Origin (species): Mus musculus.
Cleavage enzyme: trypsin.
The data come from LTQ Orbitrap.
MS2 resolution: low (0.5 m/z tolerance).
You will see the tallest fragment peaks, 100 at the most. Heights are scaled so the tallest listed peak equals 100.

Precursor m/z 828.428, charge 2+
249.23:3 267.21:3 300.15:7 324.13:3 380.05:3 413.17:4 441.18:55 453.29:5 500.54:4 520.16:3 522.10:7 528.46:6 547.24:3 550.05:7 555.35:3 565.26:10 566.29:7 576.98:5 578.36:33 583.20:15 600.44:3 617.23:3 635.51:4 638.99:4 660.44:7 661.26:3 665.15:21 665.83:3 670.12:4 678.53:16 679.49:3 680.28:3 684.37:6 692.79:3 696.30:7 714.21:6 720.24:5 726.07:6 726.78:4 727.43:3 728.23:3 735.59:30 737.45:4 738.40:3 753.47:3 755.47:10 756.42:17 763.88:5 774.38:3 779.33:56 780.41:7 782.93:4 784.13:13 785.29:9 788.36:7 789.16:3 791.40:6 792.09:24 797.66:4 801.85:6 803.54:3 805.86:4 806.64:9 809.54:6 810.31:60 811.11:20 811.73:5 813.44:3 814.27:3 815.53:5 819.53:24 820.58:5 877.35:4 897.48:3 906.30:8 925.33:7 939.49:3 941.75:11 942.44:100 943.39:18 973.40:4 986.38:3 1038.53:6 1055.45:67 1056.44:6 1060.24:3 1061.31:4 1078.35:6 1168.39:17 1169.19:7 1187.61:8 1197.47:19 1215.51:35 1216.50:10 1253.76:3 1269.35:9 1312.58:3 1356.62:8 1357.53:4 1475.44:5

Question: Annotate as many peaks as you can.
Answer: y3 +PYR[Label:13C(6)] 441.18, y4 +H 578.36, y5 +S 665.15, y6 +N 779.33, y7 +Y 942.44, y8 +L 1055.45, y9 +L 1168.39, y11 +ST 1356.62, y12++ +L 735.59, b3 +GEL 300.15, b8 877.35, b11 +NSH 1215.51, b12 +P 1312.58, y7-NH3 925.33, y8-NH3 1038.53, b6-H2O 583.20, b7-H2O 696.30, b9-H2O 973.40, b11-H2O 1197.47, prec-H2O++ 819.53, y6 M+1 780.41, y7 M+1 943.39, y8 M+1 1056.44, b11 M+1 1216.50, y11 M+1 1357.53

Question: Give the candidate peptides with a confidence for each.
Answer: {"GELSTLLYNSHPYR[Label:13C(6)]": "99%"}